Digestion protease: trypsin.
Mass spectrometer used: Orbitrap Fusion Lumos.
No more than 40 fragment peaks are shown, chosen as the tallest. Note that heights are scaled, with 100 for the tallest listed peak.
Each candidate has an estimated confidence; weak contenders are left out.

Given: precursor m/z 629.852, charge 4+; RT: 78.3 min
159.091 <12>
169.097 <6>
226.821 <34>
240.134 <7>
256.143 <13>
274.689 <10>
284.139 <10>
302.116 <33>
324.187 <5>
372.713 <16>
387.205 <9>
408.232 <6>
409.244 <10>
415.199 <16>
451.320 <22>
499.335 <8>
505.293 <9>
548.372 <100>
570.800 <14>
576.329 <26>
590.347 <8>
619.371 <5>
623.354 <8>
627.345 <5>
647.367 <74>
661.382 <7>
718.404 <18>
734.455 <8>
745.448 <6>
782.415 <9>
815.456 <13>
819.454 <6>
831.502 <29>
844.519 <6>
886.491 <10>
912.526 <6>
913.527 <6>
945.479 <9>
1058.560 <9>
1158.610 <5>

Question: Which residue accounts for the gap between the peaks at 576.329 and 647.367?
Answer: Observed 71.038, residue mass 71.037, matched to alanine (A).

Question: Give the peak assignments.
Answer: y1 451.320, y2 548.372, y2++ 274.689, y3 734.455, y4 831.502, y8++ 623.354, b2 505.293, b3 576.329, b4 647.367, b6 815.456, b7 886.491, b11 1158.610, a4 619.371, AP internal 169.097, AAP internal 240.134, PW-CO internal 256.143, PW internal 284.139, PGM(ox) internal 302.116, IPGM(ox) internal 415.199, W immonium 159.091

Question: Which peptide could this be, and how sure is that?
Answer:
1. (tmtpro)-AEAAPAATGGGIPGM(ox)LPWPK(tmtpro)	confident, 99%